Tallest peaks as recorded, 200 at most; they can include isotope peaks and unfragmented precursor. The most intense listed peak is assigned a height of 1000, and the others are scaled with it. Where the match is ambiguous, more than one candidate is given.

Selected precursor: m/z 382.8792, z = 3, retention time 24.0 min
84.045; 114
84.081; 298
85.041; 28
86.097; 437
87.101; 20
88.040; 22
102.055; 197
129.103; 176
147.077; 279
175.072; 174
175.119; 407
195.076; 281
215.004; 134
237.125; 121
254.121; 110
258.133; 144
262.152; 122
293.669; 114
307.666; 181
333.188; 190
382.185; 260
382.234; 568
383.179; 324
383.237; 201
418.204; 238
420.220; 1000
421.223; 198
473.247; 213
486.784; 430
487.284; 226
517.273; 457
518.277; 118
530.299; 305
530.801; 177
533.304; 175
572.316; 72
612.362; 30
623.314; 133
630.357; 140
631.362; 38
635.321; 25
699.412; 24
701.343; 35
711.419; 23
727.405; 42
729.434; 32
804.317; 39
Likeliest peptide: SSSRVPLSASR
Certainty: confident
Molecular formula: C46H83N17O17; Calculated monoisotopic mass: 1145.6153 Da; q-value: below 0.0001; Protein match: Kinesin-like protein KIFC1 (Kifc1, Q9QWT9); Taxon: Mus musculus; Order taken from the database: S3-R4
Peak labels: y1 (175.119); y2 (262.152); y3 (333.188); y4 (420.220); y5 (533.304); y6 (630.357); y9^2 (486.784); y10^2 (530.299); b2 (175.072); b4 (418.204); b5 (517.273); b6^2 (307.666); b7 (727.405); y7-H2O (711.419); a2 (147.077); a7 (699.412); imm L/I (86.097); imm L/I isotope (87.101); y4 isotope (421.223); y9^2 isotope (487.284); b5 isotope (518.277); y10^2 isotope (530.801); y6 isotope (631.362)

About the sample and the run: The sample was obtained from Mus musculus. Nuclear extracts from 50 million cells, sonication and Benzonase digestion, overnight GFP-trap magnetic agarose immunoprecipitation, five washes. Conditions of this sample: material: nuclear extract; extract: GFP-trap immunoprecipitate. The protease here was trypsin. Measured on Q Exactive HF-X (HCD).